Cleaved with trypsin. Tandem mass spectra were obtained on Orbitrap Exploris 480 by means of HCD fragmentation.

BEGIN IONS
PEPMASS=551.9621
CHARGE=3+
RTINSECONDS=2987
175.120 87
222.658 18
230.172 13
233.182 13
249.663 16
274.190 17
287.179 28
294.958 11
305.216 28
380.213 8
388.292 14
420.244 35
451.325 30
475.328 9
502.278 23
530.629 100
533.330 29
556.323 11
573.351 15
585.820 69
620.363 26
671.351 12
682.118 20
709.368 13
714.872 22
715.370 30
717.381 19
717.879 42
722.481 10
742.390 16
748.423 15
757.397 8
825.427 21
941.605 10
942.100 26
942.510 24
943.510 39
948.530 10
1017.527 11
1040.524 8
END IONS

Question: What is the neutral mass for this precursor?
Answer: With 1.00728 as the proton mass, (m/z − 1.00728) × 3 = 1652.864 Da.

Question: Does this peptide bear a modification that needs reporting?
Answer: Yes - a TMTpro tag on the N-terminus and oxidation on M5.

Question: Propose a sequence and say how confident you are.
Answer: [+304.2071]-DLSQM[+15.9949]ADELRR
ID confidence: confident

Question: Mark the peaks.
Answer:
| m/z | ion |
|---|---|
| 175.120 | y1+ |
| 222.658 | y3++ |
| 287.179 | y4++ |
| 305.216 | whole tag |
| 380.213 | y6++ |
| 420.244 | b1+ |
| 530.629 | parent-CH4SO+++ |
| 533.330 | b2+ |
| 556.323 | y4-NH3+ |
| 573.351 | y4+ |
| 620.363 | b3+ |
| 671.351 | y5-NH3+ |
| 742.390 | y6-NH3+ |
| 748.423 | b4+ |
| 1017.527 | b7-CH4SO+ |

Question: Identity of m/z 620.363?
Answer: For m/z 620.363, the assignment is b3+: the first 3 residues (DLS), charge 1+.

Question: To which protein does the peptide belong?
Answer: N-terminal amino-acid N(alpha)-acetyltransferase NatA (Naa12, Q9CQX6), residues 150 to 160; it is shared, with other genes numbering 1.

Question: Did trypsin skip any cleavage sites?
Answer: Yes; the enzyme missed 1, after R10.